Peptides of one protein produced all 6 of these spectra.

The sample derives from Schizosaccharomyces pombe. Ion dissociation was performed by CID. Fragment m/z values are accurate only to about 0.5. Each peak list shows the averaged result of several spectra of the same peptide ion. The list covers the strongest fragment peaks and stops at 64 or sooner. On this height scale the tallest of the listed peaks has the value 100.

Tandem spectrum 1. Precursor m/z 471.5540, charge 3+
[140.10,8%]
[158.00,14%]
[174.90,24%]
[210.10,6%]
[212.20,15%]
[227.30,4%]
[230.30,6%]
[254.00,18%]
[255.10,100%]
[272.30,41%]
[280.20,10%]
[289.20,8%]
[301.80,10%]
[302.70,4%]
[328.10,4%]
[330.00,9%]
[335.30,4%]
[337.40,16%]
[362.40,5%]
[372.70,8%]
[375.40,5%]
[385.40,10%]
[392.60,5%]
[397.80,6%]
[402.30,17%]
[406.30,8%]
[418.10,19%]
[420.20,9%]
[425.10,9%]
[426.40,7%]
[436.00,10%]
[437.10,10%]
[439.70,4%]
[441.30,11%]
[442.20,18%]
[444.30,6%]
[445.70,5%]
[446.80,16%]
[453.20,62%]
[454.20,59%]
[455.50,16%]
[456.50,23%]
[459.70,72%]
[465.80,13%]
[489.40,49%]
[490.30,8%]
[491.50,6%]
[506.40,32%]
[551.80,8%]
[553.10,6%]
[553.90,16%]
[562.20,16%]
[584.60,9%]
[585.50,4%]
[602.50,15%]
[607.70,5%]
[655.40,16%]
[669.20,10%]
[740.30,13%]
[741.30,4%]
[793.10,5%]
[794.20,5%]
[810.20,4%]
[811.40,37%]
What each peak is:
- 289.20: y2
- 402.30: y3
- 489.40: y4
- 602.50: y5
- 301.80: y5^2
- 337.40: y6^2
- 372.70: y7^2
- 669.20: b5
- 740.30: b6
- 811.40: b7
- 406.30: b7^2
- 506.40: b9^2
- 465.80: precursor-H2O^3
- 490.30: y4+i
- 741.30: b6+i
Candidate: YENM[+15.9949]DAALSINR
How sure: 0.99

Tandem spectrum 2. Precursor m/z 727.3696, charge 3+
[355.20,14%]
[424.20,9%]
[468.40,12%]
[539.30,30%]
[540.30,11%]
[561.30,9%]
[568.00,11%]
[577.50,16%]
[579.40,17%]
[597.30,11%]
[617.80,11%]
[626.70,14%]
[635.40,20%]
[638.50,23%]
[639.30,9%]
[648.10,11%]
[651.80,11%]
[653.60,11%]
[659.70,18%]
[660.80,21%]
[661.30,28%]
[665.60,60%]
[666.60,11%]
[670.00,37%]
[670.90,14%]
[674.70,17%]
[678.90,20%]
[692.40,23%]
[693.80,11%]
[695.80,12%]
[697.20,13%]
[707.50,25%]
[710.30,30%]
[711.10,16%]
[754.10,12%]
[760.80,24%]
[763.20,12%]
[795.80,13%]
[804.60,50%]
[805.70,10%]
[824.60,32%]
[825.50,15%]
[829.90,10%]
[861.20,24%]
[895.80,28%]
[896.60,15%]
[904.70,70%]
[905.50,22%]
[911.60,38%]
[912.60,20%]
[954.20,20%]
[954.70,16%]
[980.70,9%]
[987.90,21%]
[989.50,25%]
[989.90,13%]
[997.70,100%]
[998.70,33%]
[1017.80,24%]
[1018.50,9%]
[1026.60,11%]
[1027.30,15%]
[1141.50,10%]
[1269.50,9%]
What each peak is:
- 355.20: y3
- 468.40: y4
- 539.30: y5
- 638.50: y6
- 824.60: y8
- 911.60: y9
- 577.50: y11^2
- 692.40: y13^2
- 804.60: y15^2
- 861.20: y16^2
- 904.70: y17^2
- 954.20: y18^2
- 997.70: y19^2
- 665.60: y19^3
- 1141.50: b11
- 1017.80: b20^2
- 707.50: y7-H2O
- 670.00: b13-H2O^2
- 678.90: b13^2 or b20^3
- 540.30: y5+i
- 825.50: y8+i
Candidate: SVSVSISHDDNQSVSVALAHK
How sure: 0.99

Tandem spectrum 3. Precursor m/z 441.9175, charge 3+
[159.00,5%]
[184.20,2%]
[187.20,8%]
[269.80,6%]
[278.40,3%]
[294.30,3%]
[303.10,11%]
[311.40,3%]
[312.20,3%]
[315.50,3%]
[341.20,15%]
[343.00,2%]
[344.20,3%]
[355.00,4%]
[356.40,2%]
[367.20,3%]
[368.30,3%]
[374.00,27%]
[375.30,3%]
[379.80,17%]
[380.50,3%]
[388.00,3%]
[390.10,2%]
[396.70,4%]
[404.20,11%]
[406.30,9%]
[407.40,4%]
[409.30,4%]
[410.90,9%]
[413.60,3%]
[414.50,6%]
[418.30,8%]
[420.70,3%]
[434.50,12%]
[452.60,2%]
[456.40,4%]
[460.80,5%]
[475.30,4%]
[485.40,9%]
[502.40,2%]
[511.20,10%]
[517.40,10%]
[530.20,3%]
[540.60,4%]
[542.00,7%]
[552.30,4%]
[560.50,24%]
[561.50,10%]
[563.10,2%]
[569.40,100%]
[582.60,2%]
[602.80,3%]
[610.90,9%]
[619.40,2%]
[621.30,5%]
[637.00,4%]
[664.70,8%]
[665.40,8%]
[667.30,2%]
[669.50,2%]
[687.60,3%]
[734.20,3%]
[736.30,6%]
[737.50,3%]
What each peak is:
- 303.10: y3
- 517.40: y5
- 485.40: y10^2
- 569.40: y12^2
- 187.20: b2
- 511.20: b11^2
- 560.50: y12-H2O^2
- 404.20: y4 or b9^2
Candidate: SVPAPGQGILTGAR
How sure: 0.99

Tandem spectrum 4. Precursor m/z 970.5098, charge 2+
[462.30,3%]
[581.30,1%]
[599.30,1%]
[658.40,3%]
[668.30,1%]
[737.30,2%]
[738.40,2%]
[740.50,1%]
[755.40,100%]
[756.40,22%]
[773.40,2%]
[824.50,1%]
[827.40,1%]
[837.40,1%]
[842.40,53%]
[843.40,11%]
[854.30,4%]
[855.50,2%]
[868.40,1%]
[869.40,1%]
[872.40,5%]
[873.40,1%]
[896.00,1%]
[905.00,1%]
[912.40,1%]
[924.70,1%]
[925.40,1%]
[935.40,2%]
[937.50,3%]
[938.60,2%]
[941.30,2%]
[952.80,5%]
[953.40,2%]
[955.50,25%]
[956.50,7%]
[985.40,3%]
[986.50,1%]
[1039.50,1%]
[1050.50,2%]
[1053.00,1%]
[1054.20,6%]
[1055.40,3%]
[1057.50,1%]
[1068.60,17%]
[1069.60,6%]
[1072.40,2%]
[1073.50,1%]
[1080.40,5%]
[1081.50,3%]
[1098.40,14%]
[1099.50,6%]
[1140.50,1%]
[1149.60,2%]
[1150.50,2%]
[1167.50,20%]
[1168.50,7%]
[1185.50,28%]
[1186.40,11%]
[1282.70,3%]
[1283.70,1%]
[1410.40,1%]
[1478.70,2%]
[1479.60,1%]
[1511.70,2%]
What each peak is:
- 462.30: y4
- 755.40: y7
- 842.40: y8
- 955.50: y9
- 1068.60: y10
- 872.40: b7
- 985.40: b8
- 1098.40: b9
- 1185.50: b10
- 1478.70: b13
- 737.30: y7-H2O
- 937.50: y9-H2O
- 854.30: b7-H2O
- 1167.50: b10-H2O or y11
- 843.40: y8+i
- 873.40: b7+i
- 938.60: y9-H2O+i
- 956.50: y9+i
- 986.50: b8+i
- 1069.60: y10+i
- 1099.50: b9+i
- 1186.40: b10+i
- 1479.60: b13+i
Candidate: WIETQDVILSPPVSAER
How sure: 0.99

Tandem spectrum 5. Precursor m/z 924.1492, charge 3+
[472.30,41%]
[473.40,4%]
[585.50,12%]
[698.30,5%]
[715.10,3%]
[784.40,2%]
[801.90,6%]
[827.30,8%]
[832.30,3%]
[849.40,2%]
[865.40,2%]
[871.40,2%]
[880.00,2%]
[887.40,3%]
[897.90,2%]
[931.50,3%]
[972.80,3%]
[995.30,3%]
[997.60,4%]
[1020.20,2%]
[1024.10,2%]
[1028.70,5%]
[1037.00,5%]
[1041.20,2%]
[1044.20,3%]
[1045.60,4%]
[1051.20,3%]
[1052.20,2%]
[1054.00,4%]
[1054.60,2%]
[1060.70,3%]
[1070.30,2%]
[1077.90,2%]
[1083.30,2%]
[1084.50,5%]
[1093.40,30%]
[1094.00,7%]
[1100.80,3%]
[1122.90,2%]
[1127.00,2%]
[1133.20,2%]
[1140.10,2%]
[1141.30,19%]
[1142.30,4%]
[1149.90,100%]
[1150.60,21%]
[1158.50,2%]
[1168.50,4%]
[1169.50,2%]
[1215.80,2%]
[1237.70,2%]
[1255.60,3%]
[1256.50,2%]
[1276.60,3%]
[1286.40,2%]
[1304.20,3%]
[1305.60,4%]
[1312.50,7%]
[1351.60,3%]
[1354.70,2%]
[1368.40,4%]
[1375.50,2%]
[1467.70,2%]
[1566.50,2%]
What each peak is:
- 472.30: y4
- 585.50: y5
- 827.30: y7
- 997.60: y9
- 1054.60: y10
- 1168.50: y11
- 715.10: b6
- 931.50: b8
- 1375.50: b12
- 801.90: b14^2
- 887.40: b16^2
- 1037.00: b19^2
- 1093.40: b20^2
- 1149.90: b21^2
- 1276.60: a11
- 1141.30: b10 or b21-H2O^2
- 473.40: y4+i
- 1169.50: y11+i
Candidate: VVDLC[+57.0215]QSEPIYANLNGGLELLPDLK
How sure: 0.99

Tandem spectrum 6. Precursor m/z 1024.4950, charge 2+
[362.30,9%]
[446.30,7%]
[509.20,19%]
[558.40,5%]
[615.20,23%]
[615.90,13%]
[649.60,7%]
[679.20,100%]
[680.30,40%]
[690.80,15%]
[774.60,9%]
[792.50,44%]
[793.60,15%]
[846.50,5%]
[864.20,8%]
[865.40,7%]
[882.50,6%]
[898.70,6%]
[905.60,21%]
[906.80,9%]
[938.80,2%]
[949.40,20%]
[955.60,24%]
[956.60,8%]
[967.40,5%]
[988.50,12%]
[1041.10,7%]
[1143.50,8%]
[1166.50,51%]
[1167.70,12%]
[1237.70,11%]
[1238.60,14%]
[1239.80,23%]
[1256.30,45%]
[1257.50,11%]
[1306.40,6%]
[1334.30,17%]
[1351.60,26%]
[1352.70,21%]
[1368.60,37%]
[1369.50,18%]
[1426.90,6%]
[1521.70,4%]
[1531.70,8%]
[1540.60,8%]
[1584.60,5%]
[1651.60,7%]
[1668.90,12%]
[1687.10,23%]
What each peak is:
- 362.30: y3
- 509.20: y4
- 679.20: y6
- 792.50: y7
- 905.60: y8
- 1166.50: y10
- 1237.70: y11
- 1368.60: y12
- 1584.60: y14
- 882.50: b8
- 1143.50: b10
- 1256.30: b11
- 446.30: b4-H2O
- 864.20: b8-H2O
- 1238.60: b11-H2O
- 1521.70: b14-H2O
- 1668.90: b15-H2O
- 1351.60: b12-H2O or y12-NH3
- 793.60: y7+i
- 1167.70: y10+i
- 1257.50: b11+i
Candidate: TFSQSEMAFNILGLM[+15.9949]SQK
How sure: 0.99

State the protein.
Fatty acid synthase subunit alpha (fas2, Q10289).